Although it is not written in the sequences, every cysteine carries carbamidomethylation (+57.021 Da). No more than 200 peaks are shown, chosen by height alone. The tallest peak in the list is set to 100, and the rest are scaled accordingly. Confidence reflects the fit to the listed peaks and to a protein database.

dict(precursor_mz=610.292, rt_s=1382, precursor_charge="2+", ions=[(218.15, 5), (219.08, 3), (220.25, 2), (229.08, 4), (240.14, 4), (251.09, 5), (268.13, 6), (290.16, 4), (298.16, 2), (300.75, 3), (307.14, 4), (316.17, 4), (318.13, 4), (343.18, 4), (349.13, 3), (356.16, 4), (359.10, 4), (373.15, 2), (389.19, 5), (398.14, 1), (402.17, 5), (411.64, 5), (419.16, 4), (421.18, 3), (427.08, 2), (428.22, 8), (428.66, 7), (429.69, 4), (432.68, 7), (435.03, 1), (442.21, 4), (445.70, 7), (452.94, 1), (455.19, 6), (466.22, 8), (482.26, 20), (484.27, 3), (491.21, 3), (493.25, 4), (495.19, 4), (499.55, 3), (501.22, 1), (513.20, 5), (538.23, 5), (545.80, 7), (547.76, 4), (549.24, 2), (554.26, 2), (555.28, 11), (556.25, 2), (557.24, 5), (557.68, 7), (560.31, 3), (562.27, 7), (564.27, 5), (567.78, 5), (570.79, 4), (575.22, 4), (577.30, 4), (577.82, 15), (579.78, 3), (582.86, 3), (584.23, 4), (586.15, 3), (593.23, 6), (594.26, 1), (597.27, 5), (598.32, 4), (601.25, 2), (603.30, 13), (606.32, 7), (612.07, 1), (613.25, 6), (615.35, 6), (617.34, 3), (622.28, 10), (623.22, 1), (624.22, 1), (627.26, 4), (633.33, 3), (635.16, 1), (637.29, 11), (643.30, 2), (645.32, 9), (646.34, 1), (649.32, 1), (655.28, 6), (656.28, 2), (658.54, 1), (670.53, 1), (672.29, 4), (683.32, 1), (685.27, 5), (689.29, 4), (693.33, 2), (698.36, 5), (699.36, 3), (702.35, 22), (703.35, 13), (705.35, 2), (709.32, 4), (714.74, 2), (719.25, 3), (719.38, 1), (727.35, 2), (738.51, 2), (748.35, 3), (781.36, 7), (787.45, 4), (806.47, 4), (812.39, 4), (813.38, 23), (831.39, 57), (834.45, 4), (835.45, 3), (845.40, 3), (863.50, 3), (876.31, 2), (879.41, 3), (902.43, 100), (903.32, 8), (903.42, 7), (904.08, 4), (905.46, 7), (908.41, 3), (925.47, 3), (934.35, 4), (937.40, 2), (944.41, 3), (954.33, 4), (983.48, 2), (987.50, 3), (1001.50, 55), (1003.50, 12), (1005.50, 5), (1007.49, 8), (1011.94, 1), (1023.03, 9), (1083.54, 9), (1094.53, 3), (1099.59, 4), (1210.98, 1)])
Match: SMVAEGYYATK (prob. 0.99)
Mods: none | Formula: C54H82N12O18S | Order not shown by the fragments: S1-M2, Y8-K11
Marked peaks: 219.08: b2 | 290.16: a3 | 389.19: b4 | 455.19: internal GYYA | 482.26: y4 | 513.20: internal EGYY | 557.24: b6-H2O | 645.32: y5 | 702.35: y6 | 703.35: y6 iso1 | 813.38: y7-H2O | 831.39: y7 | 902.43: y8 | 983.48: y9-H2O | 1001.50: y9

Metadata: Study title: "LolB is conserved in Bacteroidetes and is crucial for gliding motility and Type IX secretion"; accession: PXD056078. The sample under study is from Flavobacterium johnsoniae. Digestion: trypsin. MS used: timsTOF Pro.